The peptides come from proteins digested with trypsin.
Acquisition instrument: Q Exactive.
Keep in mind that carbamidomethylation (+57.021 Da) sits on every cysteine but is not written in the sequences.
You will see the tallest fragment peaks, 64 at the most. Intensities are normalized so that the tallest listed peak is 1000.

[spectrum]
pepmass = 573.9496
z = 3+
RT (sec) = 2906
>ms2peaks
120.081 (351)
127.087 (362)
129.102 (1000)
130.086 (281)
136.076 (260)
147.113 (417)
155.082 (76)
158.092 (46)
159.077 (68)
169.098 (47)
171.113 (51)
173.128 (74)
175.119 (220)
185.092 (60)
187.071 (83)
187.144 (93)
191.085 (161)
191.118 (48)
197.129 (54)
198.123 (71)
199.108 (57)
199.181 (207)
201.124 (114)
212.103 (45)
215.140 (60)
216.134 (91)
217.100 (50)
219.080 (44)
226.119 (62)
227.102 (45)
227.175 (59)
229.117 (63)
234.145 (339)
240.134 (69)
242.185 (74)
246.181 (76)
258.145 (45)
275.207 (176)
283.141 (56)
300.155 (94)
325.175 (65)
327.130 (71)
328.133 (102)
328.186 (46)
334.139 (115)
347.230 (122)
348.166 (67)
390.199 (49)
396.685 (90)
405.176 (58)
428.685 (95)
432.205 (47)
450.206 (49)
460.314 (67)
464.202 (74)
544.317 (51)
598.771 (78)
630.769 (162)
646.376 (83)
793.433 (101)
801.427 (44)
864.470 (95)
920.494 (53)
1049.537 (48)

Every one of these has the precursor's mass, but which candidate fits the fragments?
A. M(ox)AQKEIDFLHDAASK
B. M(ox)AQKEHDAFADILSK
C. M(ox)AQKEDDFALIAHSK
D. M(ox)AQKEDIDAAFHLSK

Which one? B, M(ox)AQKEHDAFADILSK. In terms of matched b and y ions, the counts are 3 for A, 9 for B, 3 for C and 4 for D.

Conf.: 0.99
Assigned peaks:
129.102	y(1)-H2O
147.113	y(1)
120.081	F immonium
234.145	y(2)
130.086	y(1)-NH3
630.769	b(11) 2+
191.085	a(2)
347.230	y(3)
334.139	internal DAF
428.685	b(7) 2+
300.155	internal ADI
216.134	y(2)-H2O
646.376	y(6)
155.082	b(2)-CH4SO
464.202	b(8) 2+
460.314	y(4)
229.117	b(4)-H2O 2+
405.176	internal DAFA
283.141	b(3)-CH4SO
219.080	b(2)